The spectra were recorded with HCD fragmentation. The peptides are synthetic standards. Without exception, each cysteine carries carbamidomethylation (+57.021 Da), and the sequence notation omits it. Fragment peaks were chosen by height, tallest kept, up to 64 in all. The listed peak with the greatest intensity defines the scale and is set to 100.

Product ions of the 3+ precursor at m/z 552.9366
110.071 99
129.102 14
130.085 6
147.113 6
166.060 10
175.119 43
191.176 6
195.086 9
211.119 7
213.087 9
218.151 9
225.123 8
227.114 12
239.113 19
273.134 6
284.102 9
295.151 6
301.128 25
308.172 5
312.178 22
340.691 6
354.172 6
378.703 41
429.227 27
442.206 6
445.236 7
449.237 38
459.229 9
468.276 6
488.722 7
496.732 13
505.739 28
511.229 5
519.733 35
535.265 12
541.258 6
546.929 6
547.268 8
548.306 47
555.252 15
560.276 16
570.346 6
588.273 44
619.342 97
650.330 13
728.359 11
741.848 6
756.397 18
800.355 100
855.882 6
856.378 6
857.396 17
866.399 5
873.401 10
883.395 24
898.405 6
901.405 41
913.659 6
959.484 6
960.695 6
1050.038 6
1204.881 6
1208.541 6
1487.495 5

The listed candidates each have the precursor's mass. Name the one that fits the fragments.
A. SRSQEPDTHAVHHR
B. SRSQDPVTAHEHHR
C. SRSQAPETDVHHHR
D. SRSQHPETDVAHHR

SRSQEPDTHAVHHR (A).

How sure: high, 99%
What each peak is: 175.119 y1 +R, 312.178 y2 +H, 449.237 y3 +H, 225.123 y3²⁺, 548.306 y4 +V, 619.342 y5 +A, 756.397 y6 +H, 378.703 y6²⁺, 429.227 y7²⁺ +T, 535.265 y9²⁺ +PD, 459.229 b4, 588.273 b5 +E, 800.355 b7 +PD, 901.405 b8 +T, 519.733 b9²⁺ +H, 555.252 b10²⁺ +A, 741.848 b13²⁺ +VHH, 295.151 y2-NH3, 227.114 b2-NH3, 442.206 b4-NH3, 883.395 b8-H2O, 511.229 b9-NH3²⁺, 560.276 a5, 873.401 a8, 546.929 p-H2O³⁺, 547.268 p-NH3³⁺, 211.119 int(TH-CO), 213.087 int(PD), 239.113 int(TH), 308.172 int(HAV), 110.071 imm(H)